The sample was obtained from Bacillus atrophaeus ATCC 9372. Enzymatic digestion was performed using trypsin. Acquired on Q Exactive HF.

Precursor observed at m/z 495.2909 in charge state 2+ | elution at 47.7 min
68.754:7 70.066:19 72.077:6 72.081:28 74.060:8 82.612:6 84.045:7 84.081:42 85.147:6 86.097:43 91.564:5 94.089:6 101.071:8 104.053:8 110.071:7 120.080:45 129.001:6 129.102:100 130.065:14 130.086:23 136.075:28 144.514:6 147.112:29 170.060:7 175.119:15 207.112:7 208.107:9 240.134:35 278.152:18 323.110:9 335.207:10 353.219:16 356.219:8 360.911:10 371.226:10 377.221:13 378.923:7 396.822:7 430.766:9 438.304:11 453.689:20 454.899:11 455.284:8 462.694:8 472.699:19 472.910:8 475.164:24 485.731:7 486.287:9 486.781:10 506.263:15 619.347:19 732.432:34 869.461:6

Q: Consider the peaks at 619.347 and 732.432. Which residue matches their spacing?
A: Peak-to-peak difference 113.085; matches leucine or isoleucine (L/I), residue mass 113.084.

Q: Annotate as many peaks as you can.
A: y(1) = 147.112 | y(2) = 278.152 | y(3) = 377.221 | y(4) = 506.263 | y(5) = 619.347 | y(6) = 732.432 | y(7)²⁺ = 430.766 | b(3) = 371.226 | y(1)-H2O = 129.102 | y(1)-NH3 = 130.086 | b(2)-H2O = 240.134 | b(3)-H2O = 353.219 | parent-H2O²⁺ = 486.287 | int LIE = 356.219 | int LIEV = 455.284 | imm(V) = 72.081 | imm(E-H2O) = 84.045 | imm(K-NH3) = 84.081 | imm(L/I) = 86.097 | imm(M) = 104.053

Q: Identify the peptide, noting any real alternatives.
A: EKLIEVMK
Reliability: very strong, 99%

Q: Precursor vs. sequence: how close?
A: Calculated m/z 495.2886 implies an error of +4.6 ppm.

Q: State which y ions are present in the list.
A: y1, y2, y3, y4, y5, y6 and y7.

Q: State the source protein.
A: Pyrimidine-nucleoside phosphorylase (BATR1942_17740, A0ABM5M2R0), residues 294 to 301.